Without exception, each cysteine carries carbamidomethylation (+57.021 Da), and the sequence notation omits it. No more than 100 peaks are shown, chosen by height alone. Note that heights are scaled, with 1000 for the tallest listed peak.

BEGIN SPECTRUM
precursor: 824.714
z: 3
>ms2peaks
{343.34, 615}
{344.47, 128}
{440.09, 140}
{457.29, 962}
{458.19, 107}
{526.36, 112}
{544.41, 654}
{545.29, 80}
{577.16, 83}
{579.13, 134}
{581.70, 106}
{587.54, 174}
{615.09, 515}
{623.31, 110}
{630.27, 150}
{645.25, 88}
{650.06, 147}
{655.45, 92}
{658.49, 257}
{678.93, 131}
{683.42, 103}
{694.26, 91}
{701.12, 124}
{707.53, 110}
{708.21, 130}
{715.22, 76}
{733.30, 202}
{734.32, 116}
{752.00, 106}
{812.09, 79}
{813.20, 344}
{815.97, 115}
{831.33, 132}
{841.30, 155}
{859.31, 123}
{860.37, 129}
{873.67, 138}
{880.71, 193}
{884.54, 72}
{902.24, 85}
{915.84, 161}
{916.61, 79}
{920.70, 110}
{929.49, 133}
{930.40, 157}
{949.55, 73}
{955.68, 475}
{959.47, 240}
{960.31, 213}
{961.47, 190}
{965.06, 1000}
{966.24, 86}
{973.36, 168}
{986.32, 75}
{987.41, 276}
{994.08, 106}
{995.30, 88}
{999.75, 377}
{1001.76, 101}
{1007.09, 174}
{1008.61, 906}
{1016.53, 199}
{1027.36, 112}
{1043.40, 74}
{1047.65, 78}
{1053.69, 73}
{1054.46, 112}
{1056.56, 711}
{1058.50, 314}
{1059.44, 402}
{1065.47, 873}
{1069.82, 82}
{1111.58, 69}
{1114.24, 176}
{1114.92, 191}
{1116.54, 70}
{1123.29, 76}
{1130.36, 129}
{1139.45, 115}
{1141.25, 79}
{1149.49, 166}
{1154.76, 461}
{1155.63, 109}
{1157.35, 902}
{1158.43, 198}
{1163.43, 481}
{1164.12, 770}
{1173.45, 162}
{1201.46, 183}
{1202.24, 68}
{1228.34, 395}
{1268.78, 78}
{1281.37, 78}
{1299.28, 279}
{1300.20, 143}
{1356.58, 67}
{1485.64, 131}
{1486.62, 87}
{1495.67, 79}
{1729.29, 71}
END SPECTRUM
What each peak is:
m/z 965.06: b20++
m/z 457.29: y4
m/z 1008.61: b21++
m/z 1157.35: b11
m/z 1065.47: b22++
m/z 1056.56: b22-H2O++
m/z 544.41: y5
m/z 343.34: y3
m/z 615.09: b12++ or y6
m/z 1163.43: b24++
m/z 1154.76: y24++ or b24-H2O++
m/z 1059.44: b11-H3PO4
m/z 1228.34: b12
m/z 813.20: b8-H2O
m/z 1058.50: b10
m/z 987.41: y10
m/z 658.49: y14++
m/z 959.47: b21-H3PO4++
m/z 733.30: b8-H3PO4
m/z 1016.53: b22-H3PO4++
m/z 1158.43: b11 iso1
m/z 880.71: b19-H3PO4++
m/z 587.54: y12++
m/z 1173.45: y12
m/z 915.84: b20-H3PO4++
m/z 930.40: y9
m/z 929.49: b19++
m/z 831.33: b8
m/z 1485.64: b15
m/z 678.93: b14++
m/z 708.21: y15++
m/z 734.32: b8-H3PO4 iso1
m/z 815.97: b18-H3PO4++
m/z 1139.45: b11-H2O
m/z 458.19: y4 iso1
m/z 694.26: b15-H3PO4++
m/z 1486.62: b15 iso1
m/z 577.16: b6-H3PO4
m/z 545.29: y5 iso1
m/z 715.22: b7-NH3
m/z 1116.54: y11
m/z 1111.58: y23++
m/z 1356.58: b14
Leading candidate: YSLS[Phospho]GSGVNLVAAGEGGEEASNPVK (40%); else YSLSGS[Phospho]GVNLVAAGEGGEEASNPVK (30%); else YS[Phospho]LSGSGVNLVAAGEGGEEASNPVK (25%)
Localization is not certain.

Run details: Conditions of this sample: organism: Chlamydomonas reinhardtii; material: cells; genotype: wild type; medium: photoautotrophic, nitrogen-deficient, air with 5% CO2. Proteins were cut into peptides with trypsin. What were the spectra measured on? LTQ Orbitrap. Low-resolution MS/MS; allow 0.5 m/z on fragment masses.